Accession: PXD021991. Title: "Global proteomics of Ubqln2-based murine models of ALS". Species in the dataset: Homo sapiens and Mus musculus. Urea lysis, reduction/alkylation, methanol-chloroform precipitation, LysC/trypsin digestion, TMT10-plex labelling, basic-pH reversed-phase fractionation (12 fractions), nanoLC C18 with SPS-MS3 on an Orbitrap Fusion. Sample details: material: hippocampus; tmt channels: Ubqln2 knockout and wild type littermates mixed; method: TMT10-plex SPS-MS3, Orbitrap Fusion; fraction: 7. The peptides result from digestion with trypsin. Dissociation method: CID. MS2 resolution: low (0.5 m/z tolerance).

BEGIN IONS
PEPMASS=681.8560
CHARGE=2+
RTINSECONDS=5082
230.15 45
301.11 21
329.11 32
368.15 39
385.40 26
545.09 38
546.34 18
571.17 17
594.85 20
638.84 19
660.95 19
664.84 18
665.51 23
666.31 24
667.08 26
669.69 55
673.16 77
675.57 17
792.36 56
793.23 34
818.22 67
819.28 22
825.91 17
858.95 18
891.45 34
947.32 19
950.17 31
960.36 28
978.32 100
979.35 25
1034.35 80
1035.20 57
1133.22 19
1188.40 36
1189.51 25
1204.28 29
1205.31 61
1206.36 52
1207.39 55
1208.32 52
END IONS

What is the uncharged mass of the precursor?
1361.697 Da, calculated as (m/z − 1.00728) × 2.

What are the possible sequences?
[+229.1629]-VSEC[+57.0215]SWPIR (99%)

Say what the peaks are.
301.11	a1
329.11	b1
385.40	y3
545.09	b3
571.17	y4
673.16	precursor-H2O++
792.36	b5
793.23	b5 iso1
818.22	y6
819.28	y6 iso1
947.32	y7
960.36	b6-H2O
978.32	b6
979.35	b6 iso1
1034.35	y8
1035.20	y8 iso1
1188.40	b8
1189.51	b8 iso1

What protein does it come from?
Auxilin (DNAJC6, O75061, Homo sapiens), residues 125 to 133; number of other genes with the same peptide: 1.

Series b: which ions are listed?
b1, b3, b5, b6 and b8.

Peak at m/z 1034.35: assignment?
The ion y8 gives the peak at m/z 1034.35; it corresponds to the last 8 residues (SECSWPIR), charge 1+.

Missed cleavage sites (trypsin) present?
Missed sites: 0.